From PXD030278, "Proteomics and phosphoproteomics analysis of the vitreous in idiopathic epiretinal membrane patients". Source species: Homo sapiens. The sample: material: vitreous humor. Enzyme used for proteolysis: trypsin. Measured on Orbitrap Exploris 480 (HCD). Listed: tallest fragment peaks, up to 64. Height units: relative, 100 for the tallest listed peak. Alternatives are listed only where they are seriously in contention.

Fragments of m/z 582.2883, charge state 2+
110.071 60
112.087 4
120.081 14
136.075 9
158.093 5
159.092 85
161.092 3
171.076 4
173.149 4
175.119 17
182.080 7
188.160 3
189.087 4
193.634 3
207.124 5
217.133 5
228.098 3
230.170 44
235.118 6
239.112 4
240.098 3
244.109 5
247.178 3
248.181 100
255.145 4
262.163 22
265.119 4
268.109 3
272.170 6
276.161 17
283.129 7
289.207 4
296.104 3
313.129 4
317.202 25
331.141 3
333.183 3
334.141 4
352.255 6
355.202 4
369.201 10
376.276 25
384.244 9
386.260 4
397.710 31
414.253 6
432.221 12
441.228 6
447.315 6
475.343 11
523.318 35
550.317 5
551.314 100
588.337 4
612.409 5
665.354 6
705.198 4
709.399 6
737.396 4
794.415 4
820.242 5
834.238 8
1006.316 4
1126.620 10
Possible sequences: {"[+229.1629]-SPHWGSTY": "99%"}
Modified residues: a TMT 6/10/11-plex tag on the N-terminus
Species: Homo sapiens
Observed mass: 1162.562 Da
Residues the ladder does not order: none
Ions assigned: 551.314 is b3 | 159.092 is imm(W) | 110.071 is imm(H) | 230.170 is intact tag | 523.318 is a3 | 397.710 is b5 2+ | 317.202 is b1 | 432.221 is b6-H2O 2+ | 369.201 is b4 2+ | 136.075 is imm(Y) | 283.129 is y2 | 182.080 is y1 | 235.118 is int PH | 414.253 is b2 | 441.228 is b6 2+ | 709.399 is a4 | 207.124 is int PH-CO | 244.109 is int WG | 289.207 is a1 | 386.260 is a2 | 794.415 is b5 | 189.087 is int ST | 737.396 is b4 | 265.119 is y2-H2O | 171.076 is int ST-H2O | 313.129 is int WGS-H2O | 161.092 is int ST-CO | 331.141 is int WGS